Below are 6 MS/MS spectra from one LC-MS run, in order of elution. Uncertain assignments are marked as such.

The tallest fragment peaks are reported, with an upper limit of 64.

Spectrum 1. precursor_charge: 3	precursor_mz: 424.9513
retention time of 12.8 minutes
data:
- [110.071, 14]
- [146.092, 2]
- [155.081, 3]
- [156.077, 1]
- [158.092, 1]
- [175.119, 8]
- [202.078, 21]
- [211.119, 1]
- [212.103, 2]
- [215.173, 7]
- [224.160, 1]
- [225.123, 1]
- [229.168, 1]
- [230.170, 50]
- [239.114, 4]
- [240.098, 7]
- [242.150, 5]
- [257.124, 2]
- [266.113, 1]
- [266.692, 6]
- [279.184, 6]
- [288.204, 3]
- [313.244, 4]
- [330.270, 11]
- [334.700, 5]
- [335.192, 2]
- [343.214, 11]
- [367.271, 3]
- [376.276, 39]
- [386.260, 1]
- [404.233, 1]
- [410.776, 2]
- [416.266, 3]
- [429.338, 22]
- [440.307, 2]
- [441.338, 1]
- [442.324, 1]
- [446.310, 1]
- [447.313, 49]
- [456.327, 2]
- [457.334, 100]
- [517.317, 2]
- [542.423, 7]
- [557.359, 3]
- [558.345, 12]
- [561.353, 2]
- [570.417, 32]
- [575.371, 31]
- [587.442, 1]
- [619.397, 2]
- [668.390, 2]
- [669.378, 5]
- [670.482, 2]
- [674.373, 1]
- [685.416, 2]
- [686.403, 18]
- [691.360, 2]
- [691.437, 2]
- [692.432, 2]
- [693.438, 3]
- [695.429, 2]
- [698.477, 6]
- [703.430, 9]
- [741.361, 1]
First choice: K(+229.16)VIQQAK(+229.16)
ID confidence: 0.60
Other possibilities: (+229.16)-KVIQQAK(+229.16) 0.10
The fragments leave the site open.
Fragment matches, taking the likeliest candidate:
ion	m/z
y1 +K(+229.16)	376.276
y2 +A	447.313
y2++	224.160
y3 +Q	575.371
y4 +Q	703.430
b2 +K(+229.16)V	457.334
b2++	229.168
b3 +I	570.417
b4 +Q	698.477
y3-H2O	557.359
y3-NH3	558.345
y4-H2O	685.416
y4-NH3	686.403
b2-NH3	440.307
a1	330.270
a2	429.338
a3	542.423
a4	670.482
int. IQ	242.150
int. QQ	257.124
intact tag	230.170

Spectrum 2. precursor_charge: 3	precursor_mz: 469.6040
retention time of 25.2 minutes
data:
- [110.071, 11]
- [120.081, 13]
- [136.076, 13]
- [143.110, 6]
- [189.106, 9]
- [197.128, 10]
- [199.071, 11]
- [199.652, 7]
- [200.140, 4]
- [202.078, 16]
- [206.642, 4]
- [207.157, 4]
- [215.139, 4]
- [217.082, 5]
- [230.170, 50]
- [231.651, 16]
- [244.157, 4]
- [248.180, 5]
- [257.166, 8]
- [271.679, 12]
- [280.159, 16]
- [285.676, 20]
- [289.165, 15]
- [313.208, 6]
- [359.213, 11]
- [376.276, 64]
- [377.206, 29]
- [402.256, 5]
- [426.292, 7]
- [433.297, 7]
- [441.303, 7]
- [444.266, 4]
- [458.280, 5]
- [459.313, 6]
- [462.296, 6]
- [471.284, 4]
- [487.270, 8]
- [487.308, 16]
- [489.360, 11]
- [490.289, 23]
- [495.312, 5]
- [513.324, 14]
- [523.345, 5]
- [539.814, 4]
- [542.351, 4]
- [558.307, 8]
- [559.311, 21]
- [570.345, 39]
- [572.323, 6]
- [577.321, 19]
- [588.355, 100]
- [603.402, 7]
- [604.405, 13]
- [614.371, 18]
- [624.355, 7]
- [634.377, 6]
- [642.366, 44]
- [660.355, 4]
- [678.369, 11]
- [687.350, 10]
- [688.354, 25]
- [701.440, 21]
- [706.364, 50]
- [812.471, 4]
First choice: (+229.16)-M(+15.99)ISEIET(-18.01)K(+229.16)
ID confidence: 0.90
Precursor mass error: +0.7 ppm | Intensity explained: 62% | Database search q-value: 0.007
Fragment matches:
ion	m/z
y1 +K(+229.16)	376.276
y2 +T(-18.01)	459.313
y3 +E	588.355
y4 +I	701.440
b1 +(+229.16)-M(+15.99)	377.206
b2 +I	490.289
b3 +S	577.321
b4 +E	706.364
y2-H2O	441.303
y3-H2O	570.345
y3-H2O++	285.676
y5-H2O	812.471
b2-CH4SO	426.292
b3-CH4SO	513.324
b3-H2O	559.311
b4-CH4SO	642.366
b4-H2O	688.354
a2	462.296
a4	678.369
int. SE-H2O	199.071
int. SE	217.082
intact tag	230.170

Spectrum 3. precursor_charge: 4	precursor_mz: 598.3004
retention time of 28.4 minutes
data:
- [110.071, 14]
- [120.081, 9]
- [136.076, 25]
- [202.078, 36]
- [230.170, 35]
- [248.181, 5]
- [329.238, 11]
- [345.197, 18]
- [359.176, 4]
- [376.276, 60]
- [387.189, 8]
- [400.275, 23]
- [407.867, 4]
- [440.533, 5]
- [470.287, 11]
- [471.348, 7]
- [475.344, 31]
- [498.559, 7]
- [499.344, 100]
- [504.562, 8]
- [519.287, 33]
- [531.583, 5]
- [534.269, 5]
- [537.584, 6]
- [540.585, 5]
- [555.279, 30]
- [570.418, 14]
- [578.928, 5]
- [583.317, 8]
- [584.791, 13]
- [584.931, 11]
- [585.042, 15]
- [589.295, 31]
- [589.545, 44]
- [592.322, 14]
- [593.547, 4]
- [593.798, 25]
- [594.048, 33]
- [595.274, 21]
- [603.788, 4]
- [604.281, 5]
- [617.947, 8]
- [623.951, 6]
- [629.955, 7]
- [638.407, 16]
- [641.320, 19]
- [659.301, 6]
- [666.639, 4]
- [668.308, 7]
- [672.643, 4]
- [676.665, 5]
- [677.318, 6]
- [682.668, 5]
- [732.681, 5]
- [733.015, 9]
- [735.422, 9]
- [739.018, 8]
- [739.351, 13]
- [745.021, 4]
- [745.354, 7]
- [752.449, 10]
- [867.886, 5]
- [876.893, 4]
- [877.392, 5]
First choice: no peptide assigned

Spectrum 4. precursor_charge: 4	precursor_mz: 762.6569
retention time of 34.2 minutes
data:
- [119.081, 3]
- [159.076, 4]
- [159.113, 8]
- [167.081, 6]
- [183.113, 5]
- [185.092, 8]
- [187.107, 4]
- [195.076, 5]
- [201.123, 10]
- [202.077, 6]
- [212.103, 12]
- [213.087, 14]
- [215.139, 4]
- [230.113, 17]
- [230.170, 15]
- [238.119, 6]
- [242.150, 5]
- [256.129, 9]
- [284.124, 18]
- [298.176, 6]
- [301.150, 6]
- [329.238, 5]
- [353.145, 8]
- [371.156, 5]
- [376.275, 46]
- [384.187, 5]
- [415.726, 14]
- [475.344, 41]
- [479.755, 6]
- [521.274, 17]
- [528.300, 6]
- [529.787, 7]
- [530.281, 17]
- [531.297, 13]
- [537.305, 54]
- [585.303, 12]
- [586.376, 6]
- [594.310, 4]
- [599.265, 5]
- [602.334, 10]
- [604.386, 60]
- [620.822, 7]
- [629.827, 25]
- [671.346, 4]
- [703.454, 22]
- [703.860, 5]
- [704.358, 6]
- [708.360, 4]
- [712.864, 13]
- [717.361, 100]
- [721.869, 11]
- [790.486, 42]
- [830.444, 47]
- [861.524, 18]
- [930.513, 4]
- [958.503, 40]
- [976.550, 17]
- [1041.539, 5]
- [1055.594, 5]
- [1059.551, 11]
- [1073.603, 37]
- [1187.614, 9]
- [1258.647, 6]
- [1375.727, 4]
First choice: (+229.16)-VSDADLQTQATTIVTSNPN(+0.98)ASVEVK(+229.16)
ID confidence: 0.99
Precursor mass error: -3.0 ppm | Intensity explained: 78% | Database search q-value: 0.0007
Fragment matches:
ion	m/z
y1 +K(+229.16)	376.275
y2 +V	475.344
y3 +E	604.386
y4 +V	703.454
y5 +S	790.486
y6 +A	861.524
y7 +N(+0.98)	976.550
y8 +P	1073.603
y8++	537.305
y11 +TSN	1375.727
b1 +(+229.16)-V	329.238
b3 +SD	531.297
b4 +A	602.334
b5 +D	717.361
b6 +L	830.444
b7 +Q	958.503
b8 +T	1059.551
b9 +Q	1187.614
b10 +A	1258.647
y3-H2O	586.376
y8-H2O	1055.594
y8-H2O++	528.300
b8-H2O	1041.539
a7	930.513
int. AS	159.076
int. SV-CO	159.113
int. VT-H2O	183.113
int. PN(+0.98)-CO	185.092
int. SV	187.107
int. VT	201.123
int. NP	212.103
int. PN(+0.98)	213.087
int. TI	215.139
int. QT	230.113
int. LQ	242.150
int. PN(+0.98)A	284.124
int. TQA	301.150
int. PN(+0.98)AS	371.156
int. PN(+0.98)ASVE	599.265
intact tag	230.170

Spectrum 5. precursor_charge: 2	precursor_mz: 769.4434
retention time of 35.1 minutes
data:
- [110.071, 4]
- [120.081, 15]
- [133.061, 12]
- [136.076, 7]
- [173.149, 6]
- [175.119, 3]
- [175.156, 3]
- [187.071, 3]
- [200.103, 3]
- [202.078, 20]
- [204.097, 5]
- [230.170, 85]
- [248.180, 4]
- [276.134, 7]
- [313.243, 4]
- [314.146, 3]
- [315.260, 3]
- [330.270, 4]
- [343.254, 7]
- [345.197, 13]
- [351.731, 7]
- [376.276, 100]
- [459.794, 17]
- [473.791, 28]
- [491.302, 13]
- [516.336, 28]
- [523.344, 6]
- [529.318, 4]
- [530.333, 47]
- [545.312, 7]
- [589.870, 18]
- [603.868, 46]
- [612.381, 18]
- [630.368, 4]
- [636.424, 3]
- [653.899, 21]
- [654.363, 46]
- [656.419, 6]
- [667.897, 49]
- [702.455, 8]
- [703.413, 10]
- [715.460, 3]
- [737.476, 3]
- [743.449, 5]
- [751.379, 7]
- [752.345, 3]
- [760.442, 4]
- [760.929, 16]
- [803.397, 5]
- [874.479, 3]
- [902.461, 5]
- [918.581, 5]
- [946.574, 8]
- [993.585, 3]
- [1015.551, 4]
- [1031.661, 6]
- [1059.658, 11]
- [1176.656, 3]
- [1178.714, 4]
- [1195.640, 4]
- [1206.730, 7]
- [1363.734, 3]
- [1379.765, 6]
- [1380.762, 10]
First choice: (+229.16)-ISDEEVIFK(+229.16)
ID confidence: 0.98
Precursor mass error: -5.4 ppm | Intensity explained: 32% | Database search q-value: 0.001 | Cleavage: one end was not made by the enzyme
Fragment matches:
ion	m/z
y1 +K(+229.16)	376.276
y2 +F	523.344
y3 +I	636.424
y6 +EEV	993.585
y8 +SD	1195.640
b1 +(+229.16)-I	343.254
b3 +SD	545.312
b5 +EE	803.397
b6 +V	902.461
b7 +I	1015.551
a1	315.260
precursor-H2O++	760.442
precursor-NH3++	760.929
imm(F)	120.081
intact tag	230.170

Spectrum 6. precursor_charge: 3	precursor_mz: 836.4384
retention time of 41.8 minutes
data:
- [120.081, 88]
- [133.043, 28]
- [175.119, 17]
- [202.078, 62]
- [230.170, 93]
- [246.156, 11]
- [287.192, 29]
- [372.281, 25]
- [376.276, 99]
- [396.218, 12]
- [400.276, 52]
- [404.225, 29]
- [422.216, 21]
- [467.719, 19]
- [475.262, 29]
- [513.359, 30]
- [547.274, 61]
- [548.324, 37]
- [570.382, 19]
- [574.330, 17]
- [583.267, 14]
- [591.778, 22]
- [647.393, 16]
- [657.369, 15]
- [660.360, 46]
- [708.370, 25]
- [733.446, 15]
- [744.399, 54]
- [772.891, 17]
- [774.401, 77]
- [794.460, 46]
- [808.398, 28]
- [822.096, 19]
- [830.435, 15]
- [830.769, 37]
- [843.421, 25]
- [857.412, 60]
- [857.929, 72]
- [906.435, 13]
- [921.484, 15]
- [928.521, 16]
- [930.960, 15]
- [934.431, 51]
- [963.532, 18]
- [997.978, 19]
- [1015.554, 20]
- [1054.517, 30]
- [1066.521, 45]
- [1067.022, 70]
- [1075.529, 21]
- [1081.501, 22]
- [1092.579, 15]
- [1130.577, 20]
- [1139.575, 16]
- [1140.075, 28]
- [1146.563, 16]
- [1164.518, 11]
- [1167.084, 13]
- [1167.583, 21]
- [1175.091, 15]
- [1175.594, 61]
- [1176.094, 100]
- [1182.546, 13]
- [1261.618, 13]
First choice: (+229.16)-GILGYTEEAVVSQDFVGDK(+229.16) plus a sodium ion in place of a proton (+21.982 Da), site not determined
ID confidence: 0.90
Fragment matches:
ion	m/z
y1 +K(+229.16)	376.276
y2++ +D	246.156
y3 +G	548.324
y4 +V	647.393
y5 +F	794.460
y8 +SQD(+21.98)	1146.563
y11++ +AVV	708.370
y12++ +E	772.891
y16++	997.978
y17++ +L	1054.517
b1 +(+229.16)-G	287.192
b2 +I	400.276
b3 +L	513.359
b4 +G	570.382
b5 +Y	733.446
b7 +TE	963.532
b8 +E	1092.579
a2	372.281
precursor-H2O+++	830.435
precursor-NH3+++	830.769
imm(F)	120.081
intact tag	230.170

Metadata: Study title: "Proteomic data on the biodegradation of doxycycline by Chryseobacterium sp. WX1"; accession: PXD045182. Sample species: Chryseobacterium sp. P567. The sample: strain: WX1; material: cells; time: 24 h; medium: doxycycline degradation medium. The protease used was trypsin. The instrument in this experiment was Orbitrap Exploris 480; ions were fragmented by HCD.